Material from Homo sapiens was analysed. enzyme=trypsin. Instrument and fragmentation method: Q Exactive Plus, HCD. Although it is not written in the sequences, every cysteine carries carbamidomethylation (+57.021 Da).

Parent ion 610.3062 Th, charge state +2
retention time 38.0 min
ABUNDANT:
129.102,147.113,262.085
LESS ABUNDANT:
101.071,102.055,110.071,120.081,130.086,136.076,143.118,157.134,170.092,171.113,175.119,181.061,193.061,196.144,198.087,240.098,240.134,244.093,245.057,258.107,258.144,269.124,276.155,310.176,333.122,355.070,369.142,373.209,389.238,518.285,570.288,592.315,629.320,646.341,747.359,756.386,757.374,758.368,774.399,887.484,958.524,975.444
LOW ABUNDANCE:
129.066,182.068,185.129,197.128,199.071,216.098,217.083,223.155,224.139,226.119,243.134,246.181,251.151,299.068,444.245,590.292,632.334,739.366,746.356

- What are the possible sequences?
  NM(ox)AIQQELEK
Probability correct: 99%

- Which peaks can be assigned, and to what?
  y1 147.113
y2 276.155
y3 389.238
y4 518.285
y5 646.341
y6 774.399
y7 887.484
y7^2+ 444.245
y8 958.524
b2 262.085
b3 333.122
y1-H2O 129.102
y1-NH3 130.086
y2-H2O 258.144
y5-NH3 629.320
y6-H2O 756.386
y6-NH3 757.374
b2-CH4SO 198.087
b2-NH3 245.057
b3-CH4SO 269.124
imm. Q 101.071
imm. E 102.055

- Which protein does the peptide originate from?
  STAM-binding protein (STAMBP, O95630), residues 135 to 144.

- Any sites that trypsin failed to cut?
  No missed cleavages.